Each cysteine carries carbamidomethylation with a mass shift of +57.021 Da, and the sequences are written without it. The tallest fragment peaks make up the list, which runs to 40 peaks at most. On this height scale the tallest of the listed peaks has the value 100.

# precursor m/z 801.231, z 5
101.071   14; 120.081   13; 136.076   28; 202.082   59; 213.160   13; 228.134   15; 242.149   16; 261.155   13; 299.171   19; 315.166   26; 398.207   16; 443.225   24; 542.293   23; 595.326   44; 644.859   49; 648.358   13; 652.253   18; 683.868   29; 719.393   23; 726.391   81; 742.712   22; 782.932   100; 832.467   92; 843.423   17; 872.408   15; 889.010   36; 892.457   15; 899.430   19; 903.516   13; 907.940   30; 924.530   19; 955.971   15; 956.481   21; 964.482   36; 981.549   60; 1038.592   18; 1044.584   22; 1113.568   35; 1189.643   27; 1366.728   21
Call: SNLQVSNEPGNRYNLQLINALVLYVGTQAIAHIHNK
How sure: confident, 99%
Competing matches: none found
Chemical formula: C177H285N53O53 | Calculated mass: 4001.1235 Da | Matched intensity: 76% | Bonds covered: 18 of 35 | Protein: CCR4-NOT transcription complex subunit 1 (CNOT1, A5YKK6) | Position in protein: 2198-2233 | Organism: Homo sapiens | Order not shown by the fragments: S1-N2, S6-E8, P9-Q16, L21-V22, G26-Q28, A29-I30, H32-H34, N35-K36
Ion assignments:
101.071   14 imm(Q); 120.081   13 ?; 136.076   28 imm(Y); 202.082   59 b2; 213.160   13 internal LV; 228.134   15 internal NL; 242.149   16 internal LQ; 261.155   13 y2; 299.171   19 internal INA; 315.166   26 b3; 398.207   16 ?; 443.225   24 b4; 542.293   23 b5; 595.326   44 y11(2+); 644.859   49 y12(2+); 648.358   13 y5; 652.253   18 ?; 683.868   29 ?; 719.393   23 y6; 726.391   81 y13(2+); 742.712   22 ?; 782.932   100 y14(2+); 832.467   92 ?; 843.423   17 ?; 872.408   15 b8; 889.010   36 y16(2+); 892.457   15 ?; 899.430   19 b16-NH3(2+); 903.516   13 y8; 907.940   30 b16(2+); 924.530   19 y17(2+); 955.971   15 b17-NH3(2+); 956.481   21 b17-NH3(2+) M+1; 964.482   36 b17(2+); 981.549   60 y18(2+); 1038.592   18 ?; 1044.584   22 ?; 1113.568   35 b20(2+); 1189.643   27 y11; 1366.728   21 ?

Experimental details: The sample was prepared from Homo sapiens. Sample details: extract: K-GG peptide immunoprecipitation; dose: 15 mg protein input. Enzyme used for proteolysis: trypsin. Method used for fragmentation: HCD.